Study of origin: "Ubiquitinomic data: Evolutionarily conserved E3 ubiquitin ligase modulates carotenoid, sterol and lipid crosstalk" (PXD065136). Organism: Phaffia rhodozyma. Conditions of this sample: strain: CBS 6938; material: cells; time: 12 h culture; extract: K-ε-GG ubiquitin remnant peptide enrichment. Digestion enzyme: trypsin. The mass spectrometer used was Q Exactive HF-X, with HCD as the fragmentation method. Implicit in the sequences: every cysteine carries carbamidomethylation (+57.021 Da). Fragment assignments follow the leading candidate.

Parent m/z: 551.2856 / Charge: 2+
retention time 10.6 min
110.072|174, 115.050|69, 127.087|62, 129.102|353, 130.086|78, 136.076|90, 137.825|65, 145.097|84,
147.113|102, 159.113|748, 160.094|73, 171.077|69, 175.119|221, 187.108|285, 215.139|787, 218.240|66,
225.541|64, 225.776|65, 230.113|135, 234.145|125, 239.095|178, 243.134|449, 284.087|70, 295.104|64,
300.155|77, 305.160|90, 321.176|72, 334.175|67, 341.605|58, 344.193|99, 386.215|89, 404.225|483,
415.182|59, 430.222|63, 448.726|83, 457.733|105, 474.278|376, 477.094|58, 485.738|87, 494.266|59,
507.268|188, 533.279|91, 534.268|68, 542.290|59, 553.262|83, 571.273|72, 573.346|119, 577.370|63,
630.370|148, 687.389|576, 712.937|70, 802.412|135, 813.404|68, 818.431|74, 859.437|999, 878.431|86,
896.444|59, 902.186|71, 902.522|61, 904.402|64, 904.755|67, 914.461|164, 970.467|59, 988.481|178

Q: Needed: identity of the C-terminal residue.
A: Arginine, written R.

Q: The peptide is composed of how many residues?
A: Number of residues: 10.

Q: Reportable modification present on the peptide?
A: Yes: a diglycine remnant of ubiquitin on K9.

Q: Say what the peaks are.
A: {"175.12": "y1 +R", "474.28": "y3 +GK(+114.04)", "573.35": "y4 +V", "630.37": "y5 +G", "687.39": "y6 +G", "802.41": "y7 +D", "859.44": "y8 +G", "430.22": "y8 2+", "988.48": "y9 +E", "243.13": "b2 +LE", "300.16": "b3 +G", "415.18": "b4 +D", "970.47": "y9-H2O", "485.74": "y9-H2O 2+", "215.14": "a2", "115.05": "internal GG"}

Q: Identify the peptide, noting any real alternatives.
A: {"LEGDGGVGK(+114.04)R": 0.99}

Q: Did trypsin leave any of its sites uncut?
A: None present.

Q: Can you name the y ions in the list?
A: y1, y3, y4, y5, y6, y7, y8 and y9.

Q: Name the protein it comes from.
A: Transport protein particle (TRAPP) complex subunit (A0A0F7SL71), residues 119 to 128.

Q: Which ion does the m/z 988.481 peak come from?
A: The peak at m/z 988.481 is the ion y9, which here means the last 9 residues (EGDGGVGKR), charge 1+.